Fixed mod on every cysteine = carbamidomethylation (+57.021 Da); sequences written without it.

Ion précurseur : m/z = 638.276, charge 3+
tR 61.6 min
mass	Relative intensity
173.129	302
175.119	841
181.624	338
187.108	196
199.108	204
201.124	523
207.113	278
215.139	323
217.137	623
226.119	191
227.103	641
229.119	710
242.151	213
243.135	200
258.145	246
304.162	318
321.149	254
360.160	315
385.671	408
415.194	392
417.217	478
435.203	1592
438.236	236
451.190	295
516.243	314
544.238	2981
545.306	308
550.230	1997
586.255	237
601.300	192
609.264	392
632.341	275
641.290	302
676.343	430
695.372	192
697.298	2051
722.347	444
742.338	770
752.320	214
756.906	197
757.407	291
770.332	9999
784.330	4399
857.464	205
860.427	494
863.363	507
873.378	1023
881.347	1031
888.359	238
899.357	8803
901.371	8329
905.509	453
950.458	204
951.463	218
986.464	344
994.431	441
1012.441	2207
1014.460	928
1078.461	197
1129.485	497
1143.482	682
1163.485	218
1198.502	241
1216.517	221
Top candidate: REEEPEMIDSFDMER
Certainty: confident
Formula: C78H121N21O31S2
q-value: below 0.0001
Order not shown by the fragments: R1-E3
Annotated peaks: y1 = 175.119, y2 = 304.162, y3 = 435.203, y4 = 550.230, y5 = 697.298, y6 = 784.330, y7 = 899.357, y8 = 1012.441, y9 = 1143.482, b3 = 415.194, b4 = 544.238, b5 = 641.290, b5^2 = 321.149, b6 = 770.332, b6^2 = 385.671, b7 = 901.371, b7^2 = 451.190, b8 = 1014.460, b9 = 1129.485, b10 = 1216.517, y7-18 = 881.347, y8-18 = 994.431, b6-18 = 752.320, b10-18 = 1198.502, a4 = 516.243, a6 = 742.338, a7 = 873.378, a8 = 986.464, EP-28 internal = 199.108, ID-28 internal = 201.124, EP internal = 227.103, ID internal = 229.119, MID internal = 360.160, PEMID internal = 586.255

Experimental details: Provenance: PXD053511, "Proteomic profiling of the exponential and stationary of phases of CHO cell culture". Sample origin: Cricetulus griseus. Cells treated briefly with cycloheximide, pelleted, RIPA lysis with sonication, semi-automated SP3 tryptic digestion; nano-LC C18 (50 cm PepMap) 140 min gradient, Orbitrap Eclipse positive-mode DDA with HCD, Orbitrap MS2. Conditions of this sample: strain: CHO-K1GS (non-antibody producing); material: cell pellet; medium: CD FortiCHO with 4 mM L-glutamine; treatment: cycloheximide before harvest; dose: 100 µg/ml for 5 min; time: 96 h (exponential phase). Proteins were subjected to digestion with trypsin. The peptide ions were fragmented by HCD; the mass spectrometer was Orbitrap Eclipse.